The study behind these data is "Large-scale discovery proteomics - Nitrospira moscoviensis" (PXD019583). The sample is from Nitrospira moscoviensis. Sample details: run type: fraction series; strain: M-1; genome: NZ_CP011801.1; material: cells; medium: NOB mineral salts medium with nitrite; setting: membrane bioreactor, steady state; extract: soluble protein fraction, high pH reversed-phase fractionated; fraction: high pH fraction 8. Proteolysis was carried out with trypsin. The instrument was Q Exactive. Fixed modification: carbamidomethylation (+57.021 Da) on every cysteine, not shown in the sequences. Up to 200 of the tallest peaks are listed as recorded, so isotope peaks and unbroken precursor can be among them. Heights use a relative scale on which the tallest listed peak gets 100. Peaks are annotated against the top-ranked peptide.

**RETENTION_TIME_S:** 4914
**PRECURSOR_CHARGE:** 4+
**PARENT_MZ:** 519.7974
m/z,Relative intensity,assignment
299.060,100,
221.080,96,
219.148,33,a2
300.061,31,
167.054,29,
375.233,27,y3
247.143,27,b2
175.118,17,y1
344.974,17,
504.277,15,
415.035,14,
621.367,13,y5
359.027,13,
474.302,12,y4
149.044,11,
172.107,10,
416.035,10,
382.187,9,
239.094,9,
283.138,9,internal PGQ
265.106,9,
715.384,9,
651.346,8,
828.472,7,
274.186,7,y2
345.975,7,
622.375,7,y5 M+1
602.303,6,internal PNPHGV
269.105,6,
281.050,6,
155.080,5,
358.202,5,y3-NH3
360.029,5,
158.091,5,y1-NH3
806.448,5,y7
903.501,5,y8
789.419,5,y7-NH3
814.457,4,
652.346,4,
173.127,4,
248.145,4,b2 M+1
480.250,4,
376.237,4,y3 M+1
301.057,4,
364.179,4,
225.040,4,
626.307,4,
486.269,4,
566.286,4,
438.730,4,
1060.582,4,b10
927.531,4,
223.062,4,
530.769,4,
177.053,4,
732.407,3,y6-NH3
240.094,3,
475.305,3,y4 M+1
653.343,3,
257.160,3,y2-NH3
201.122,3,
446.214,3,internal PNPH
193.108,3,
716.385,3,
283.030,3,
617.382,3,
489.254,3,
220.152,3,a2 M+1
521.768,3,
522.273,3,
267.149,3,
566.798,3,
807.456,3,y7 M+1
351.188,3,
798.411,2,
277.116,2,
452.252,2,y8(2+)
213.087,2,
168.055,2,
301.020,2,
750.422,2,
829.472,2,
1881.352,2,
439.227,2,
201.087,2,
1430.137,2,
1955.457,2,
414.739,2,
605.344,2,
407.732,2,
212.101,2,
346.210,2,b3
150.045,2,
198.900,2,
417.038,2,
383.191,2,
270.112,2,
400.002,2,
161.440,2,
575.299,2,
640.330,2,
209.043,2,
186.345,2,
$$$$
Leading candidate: FVVPNPHGVLLPGQFVTVR
Assignment confidence: very high
Precursor mass error: -3.6 ppm; Bond coverage: 10 of 18; Observed mass: 2075.160 Da; Residues the ladder does not order: F1-V2, P4-L10, G13-Q14